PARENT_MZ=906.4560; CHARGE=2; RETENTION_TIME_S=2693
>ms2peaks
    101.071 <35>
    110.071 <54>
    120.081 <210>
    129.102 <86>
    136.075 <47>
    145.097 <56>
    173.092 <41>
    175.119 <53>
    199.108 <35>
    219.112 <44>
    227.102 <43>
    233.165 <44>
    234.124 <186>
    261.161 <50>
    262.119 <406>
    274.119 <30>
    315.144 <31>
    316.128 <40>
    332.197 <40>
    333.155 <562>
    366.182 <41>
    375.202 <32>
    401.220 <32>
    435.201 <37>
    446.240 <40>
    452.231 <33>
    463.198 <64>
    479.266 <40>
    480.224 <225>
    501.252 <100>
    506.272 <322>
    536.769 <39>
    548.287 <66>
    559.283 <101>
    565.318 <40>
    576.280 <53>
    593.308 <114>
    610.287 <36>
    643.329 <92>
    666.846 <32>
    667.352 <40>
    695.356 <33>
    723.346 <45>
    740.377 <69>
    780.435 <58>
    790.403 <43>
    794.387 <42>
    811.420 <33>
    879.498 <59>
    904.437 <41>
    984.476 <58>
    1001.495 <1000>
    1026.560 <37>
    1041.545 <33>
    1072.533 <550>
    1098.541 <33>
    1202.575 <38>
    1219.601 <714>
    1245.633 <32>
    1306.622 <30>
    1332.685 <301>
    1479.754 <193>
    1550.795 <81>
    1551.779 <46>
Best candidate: NFAFLFAPNFHPSFR
Estimated probability: 99%
Mods: none; Molecular formula: C90H118N22O19; Calculated monoisotopic mass: 1810.8944 Da; Error: +1.7 ppm; Matched intensity: 85%; Bond coverage: 11 of 14; Measured neutral mass: 1810.897 Da; Residues the ladder does not order: N1-F2, P12-F14
Labelled peaks: [(110.07, "Imm-H"), (120.08, "Imm-F"), (175.12, "y1"), (219.11, "internal-FA"), (233.17, "internal-FL-CO"), (234.12, "a2"), (261.16, "internal-FL"), (262.12, "b2"), (315.14, "b3-H2O"), (316.13, "b3-NH3"), (332.20, "internal-AFL"), (333.16, "b3"), (366.18, "internal-FAF"), (452.23, "a4"), (463.20, "b4-NH3"), (479.27, "internal-FAFL"), (480.22, "b4"), (501.25, "y8^2"), (506.27, "y4"), (536.77, "y9^2"), (576.28, "b5-NH3"), (593.31, "b5"), (643.33, "y5"), (666.85, "y11^2"), (667.35, "y11^2+i"), (723.35, "b6-NH3"), (740.38, "b6"), (790.40, "y6"), (794.39, "b7-NH3"), (811.42, "b7"), (904.44, "y7"), (984.48, "y8-NH3"), (1001.50, "y8"), (1072.53, "y9"), (1202.58, "y10-NH3"), (1219.60, "y10"), (1332.69, "y11"), (1479.75, "y12"), (1550.80, "y13")]

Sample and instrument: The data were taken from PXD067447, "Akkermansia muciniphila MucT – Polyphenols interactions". This one is from Akkermansia muciniphila ATCC BAA-835. The sample: strain: MucT (ATCC BAA-835); material: cells; medium: basal medium; treatment: vehicle control; time: 12 h. The proteins underwent trypsin digestion. Acquisition details: instrument Orbitrap Exploris 480, fragmentation HCD.